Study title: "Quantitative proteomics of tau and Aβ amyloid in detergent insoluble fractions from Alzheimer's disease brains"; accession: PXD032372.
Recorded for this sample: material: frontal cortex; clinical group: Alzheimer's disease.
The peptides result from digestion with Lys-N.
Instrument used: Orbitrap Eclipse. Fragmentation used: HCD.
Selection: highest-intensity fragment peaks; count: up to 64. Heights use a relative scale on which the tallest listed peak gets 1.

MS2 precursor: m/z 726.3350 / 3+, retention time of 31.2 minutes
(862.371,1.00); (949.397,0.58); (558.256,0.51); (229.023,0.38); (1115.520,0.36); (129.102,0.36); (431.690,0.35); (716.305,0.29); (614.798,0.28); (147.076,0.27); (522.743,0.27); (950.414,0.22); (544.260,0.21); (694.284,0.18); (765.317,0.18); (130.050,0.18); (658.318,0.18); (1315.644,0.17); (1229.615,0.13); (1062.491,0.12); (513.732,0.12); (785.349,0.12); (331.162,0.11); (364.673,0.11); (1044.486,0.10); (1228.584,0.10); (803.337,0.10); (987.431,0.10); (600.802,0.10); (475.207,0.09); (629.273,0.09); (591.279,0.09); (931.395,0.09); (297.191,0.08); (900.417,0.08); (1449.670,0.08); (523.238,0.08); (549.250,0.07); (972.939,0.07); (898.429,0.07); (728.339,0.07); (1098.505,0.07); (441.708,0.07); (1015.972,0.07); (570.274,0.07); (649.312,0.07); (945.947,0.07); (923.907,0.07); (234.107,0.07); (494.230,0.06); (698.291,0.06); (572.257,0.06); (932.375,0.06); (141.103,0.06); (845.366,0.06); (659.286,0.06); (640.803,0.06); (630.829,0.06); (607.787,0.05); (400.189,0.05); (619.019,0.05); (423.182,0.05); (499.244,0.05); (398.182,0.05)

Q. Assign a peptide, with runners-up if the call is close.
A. KSDPYHATSGALSPAKDC[Carbamidomethyl]GSQ
Match probability: 99%

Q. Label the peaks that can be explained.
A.
* 130.050 = y1-17
* 147.076 = y1
* 234.107 = y2
* 297.191 = int(PAK)
* 331.162 = b3
* 364.673 = b6^2+
* 398.182 = int(PYH)
* 400.189 = b7^2+
* 423.182 = y8-17^2+
* 431.690 = y8^2+
* 441.708 = b8-18^2+
* 475.207 = y9^2+
* 494.230 = b9^2+
* 513.732 = b10-18^2+
* 522.743 = b10^2+
* 523.238 = y10-17^2+
* 549.250 = b11-18^2+
* 558.256 = b11^2+
* 591.279 = b5
* 614.798 = b12^2+
* 629.273 = int(PAKDC[Carbamidomethyl]G)
* 649.312 = b13-18^2+
* 658.318 = b13^2+
* 694.284 = y6
* 728.339 = b6
* 765.317 = y7
* 785.349 = y16-17^2+
* 862.371 = y8
* 900.417 = b8
* 923.907 = y18^2+
* 931.395 = y9-18
* 932.375 = y9-17
* 949.397 = y9
* 972.939 = y19-17^2+
* 1015.972 = b20^2+
* 1044.486 = b10
* 1062.491 = y10
* 1098.505 = b11-17
* 1115.520 = b11
* 1228.584 = b12
* 1315.644 = b13
* 1449.670 = y15

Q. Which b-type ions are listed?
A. b3, b5, b6, b7, b8, b9, b10, b11, b12, b13 and b20.